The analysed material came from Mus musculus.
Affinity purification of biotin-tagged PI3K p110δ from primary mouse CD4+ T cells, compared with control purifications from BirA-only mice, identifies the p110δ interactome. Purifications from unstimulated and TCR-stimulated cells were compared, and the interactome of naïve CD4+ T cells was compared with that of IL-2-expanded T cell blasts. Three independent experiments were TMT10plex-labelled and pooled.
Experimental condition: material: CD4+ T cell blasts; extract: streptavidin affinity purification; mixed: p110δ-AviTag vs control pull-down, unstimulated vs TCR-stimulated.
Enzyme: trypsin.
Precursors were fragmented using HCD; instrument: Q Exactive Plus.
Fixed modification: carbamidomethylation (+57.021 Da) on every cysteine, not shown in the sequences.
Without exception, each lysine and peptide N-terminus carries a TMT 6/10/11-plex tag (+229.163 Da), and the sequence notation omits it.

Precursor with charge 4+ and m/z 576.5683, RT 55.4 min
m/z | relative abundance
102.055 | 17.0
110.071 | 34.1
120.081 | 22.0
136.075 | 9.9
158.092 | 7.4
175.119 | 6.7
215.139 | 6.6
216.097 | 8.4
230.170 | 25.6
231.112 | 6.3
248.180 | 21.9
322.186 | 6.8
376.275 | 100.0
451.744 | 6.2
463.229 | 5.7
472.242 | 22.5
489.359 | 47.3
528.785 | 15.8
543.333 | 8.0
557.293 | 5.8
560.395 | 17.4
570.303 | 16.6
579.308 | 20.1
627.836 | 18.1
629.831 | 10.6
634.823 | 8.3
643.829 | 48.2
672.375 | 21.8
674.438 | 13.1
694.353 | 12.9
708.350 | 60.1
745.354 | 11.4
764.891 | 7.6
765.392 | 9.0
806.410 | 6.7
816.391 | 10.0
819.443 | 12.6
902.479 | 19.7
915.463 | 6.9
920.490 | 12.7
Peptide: NRNEAELTEELTNAIK
Reliability: secure
Theoretical neutral mass: 2302.2534 Da
Precursor mass error: -4.0 ppm
Bond coverage: 11 of 15
Neutral mass: 2302.244 Da
Labelled peaks: 376.275 = y1, 489.359 = y2, 560.395 = y3, 674.438 = y4, 902.479 = y14(2+), 451.744 = y14(4+), 472.242 = b6(2+), 528.785 = b7(2+), 579.308 = b8(2+), 643.829 = b9(2+), 708.350 = b10(2+), 764.891 = b11(2+), 570.303 = b8-H2O(2+), 634.823 = b9-H2O(2+), 806.410 = b12-H2O(2+), 215.139 = internal LT, 216.097 = internal TN, 102.055 = immonium E, 230.170 = intact tag, 765.392 = b11(2+) iso1